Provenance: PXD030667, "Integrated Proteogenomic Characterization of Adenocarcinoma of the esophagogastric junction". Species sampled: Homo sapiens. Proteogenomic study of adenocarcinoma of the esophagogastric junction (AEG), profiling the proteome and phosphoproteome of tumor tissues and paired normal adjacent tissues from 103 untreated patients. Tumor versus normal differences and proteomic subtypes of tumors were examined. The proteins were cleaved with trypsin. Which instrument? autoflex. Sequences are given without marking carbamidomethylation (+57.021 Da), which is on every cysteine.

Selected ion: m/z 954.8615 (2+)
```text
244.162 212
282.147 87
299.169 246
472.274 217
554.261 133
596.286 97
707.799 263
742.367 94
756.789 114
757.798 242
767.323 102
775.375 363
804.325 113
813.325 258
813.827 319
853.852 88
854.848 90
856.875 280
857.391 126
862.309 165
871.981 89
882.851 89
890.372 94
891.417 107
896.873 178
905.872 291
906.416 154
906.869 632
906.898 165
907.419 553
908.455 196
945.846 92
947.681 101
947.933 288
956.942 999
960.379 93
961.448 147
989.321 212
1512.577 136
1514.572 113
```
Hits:
1. NAIAS[Phospho]DS[Phospho]EADSDTEVPK | fairly high, 90%
Elemental formula: C70H115N19O39P2 | Monoisotopic mass: 1907.7075 Da | Precursor error: +0.5 ppm | Species: Homo sapiens | Neutral mass: 1907.708 Da | Order taken from the database: N1-A2, A4-E8, A9-D10, S11-T13, E14-V15, P16-K17
Peak assignments:
ion	m/z
y2	244.162
y4	472.274
y7	775.375
y9	961.448
y15 2+	862.309
b3	299.169
y14-H3PO4	1512.577
y14-H3PO4 2+	756.789
y15-H3PO4 2+	813.325
b3-NH3	282.147
b6-H3PO4	554.261
precursor-H3PO4 2+	905.872
precursor-H2O 2+	945.846
y15-H3PO4 2+ isotope	813.827